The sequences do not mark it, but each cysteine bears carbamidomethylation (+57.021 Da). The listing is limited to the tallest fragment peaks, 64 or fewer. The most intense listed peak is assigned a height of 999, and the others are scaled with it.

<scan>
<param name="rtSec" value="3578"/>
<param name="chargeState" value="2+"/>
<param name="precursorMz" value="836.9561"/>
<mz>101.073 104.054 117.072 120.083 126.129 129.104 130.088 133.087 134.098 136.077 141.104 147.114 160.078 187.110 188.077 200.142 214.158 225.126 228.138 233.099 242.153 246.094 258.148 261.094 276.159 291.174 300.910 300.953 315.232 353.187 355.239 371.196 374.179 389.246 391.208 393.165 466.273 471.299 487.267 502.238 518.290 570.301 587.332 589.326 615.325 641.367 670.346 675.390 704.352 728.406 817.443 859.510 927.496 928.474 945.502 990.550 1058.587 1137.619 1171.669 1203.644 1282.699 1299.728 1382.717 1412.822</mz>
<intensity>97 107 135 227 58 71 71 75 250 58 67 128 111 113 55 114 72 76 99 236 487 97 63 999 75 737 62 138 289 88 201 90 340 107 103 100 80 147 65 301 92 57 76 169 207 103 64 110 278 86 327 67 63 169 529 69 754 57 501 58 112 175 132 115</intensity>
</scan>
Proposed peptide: MEIQLLQIDAELEK (high, 99%)
PTMs: none
Molecular formula: C73H125N17O25S
Calculated mass: 1671.8753 Da
Error: +13.3 ppm
Explained intensity: 66%
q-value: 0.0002
Species: Carnobacterium maltaromaticum
Peak annotations:
101.073	imm Q
104.054	imm M
129.104	y1-H2O
130.088	y1-NH3
147.114	y1
214.158	internal IQ-CO
233.099	a2
242.153	internal IQ
258.148	y2-H2O
261.094	b2
276.159	y2
353.187	internal EIQ-H2O
355.239	internal IQL
371.196	internal EIQ
374.179	b3
389.246	y3
502.238	b4
518.290	y4
587.332	a5
589.326	y5
615.325	b5
641.367	y11-H2O^2
704.352	y6
728.406	b6
817.443	y7
927.496	y8-H2O
928.474	y8-NH3
945.502	y8
1058.587	y9
1137.619	b10-H2O
1171.669	y10
1282.699	y11-NH3
1299.728	y11
1412.822	y12

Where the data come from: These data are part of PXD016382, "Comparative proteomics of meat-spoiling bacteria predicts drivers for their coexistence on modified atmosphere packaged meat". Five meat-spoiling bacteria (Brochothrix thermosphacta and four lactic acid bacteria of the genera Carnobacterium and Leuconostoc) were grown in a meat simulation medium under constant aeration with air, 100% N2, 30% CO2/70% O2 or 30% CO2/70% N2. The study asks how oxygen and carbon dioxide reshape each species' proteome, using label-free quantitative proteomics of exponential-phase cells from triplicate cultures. Sample details: material: bacterial cells; medium: meat simulation medium; time: exponential growth phase. Protein digestion was performed with trypsin. Fragmentation: HCD; instrument: Q Exactive HF-X.